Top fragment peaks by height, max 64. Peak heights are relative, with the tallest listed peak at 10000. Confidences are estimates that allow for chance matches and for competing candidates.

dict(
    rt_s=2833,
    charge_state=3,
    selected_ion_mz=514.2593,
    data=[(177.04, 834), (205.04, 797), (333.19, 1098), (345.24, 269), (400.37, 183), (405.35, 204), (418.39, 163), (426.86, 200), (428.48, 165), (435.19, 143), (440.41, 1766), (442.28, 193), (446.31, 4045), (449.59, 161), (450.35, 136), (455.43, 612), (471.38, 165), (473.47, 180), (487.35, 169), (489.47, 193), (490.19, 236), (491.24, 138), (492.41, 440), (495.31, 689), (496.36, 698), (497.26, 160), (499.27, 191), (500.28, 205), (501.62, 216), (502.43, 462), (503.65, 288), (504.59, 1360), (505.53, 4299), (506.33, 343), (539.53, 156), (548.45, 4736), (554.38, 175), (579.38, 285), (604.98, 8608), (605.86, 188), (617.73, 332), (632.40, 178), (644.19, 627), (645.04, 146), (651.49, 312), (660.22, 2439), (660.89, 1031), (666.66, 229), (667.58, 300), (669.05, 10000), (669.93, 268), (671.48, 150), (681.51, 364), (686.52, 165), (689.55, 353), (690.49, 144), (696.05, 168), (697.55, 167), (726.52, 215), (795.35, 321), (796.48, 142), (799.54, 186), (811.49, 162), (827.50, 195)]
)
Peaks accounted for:
  548.45 y10++
  604.98 y11++
  669.05 y12++
  205.04 b2+
  333.19 b3+
  440.41 y12-H2O+++
  177.04 a2+
  660.22 y12-H2O++ or y12-NH3++
ID: GFQIAN(+0.98)GYGDLKEK - 0.90
Elemental formula: C69H105N17O23 | Mass error: -0.6 ppm | Explained intensity: 56% | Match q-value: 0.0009 | Observed mass: 1539.756 Da | Stretches of unproven order: G1-F2, A5-K14

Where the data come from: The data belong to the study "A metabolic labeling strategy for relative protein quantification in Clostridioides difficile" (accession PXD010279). Taxonomy: Clostridioides difficile 630. Sample details: strain: 630Δerm; material: cells; extract: cytosolic protein fraction; medium: brain heart infusion (BHI) complex medium; time: late exponential phase; internal standard: 15N-labelled cells grown on 15N-CDCM. Peptides were produced with trypsin as the protease. Fragment spectra were generated by CID and measured on LTQ Orbitrap Velos. MS2 resolution: low (0.5 m/z tolerance).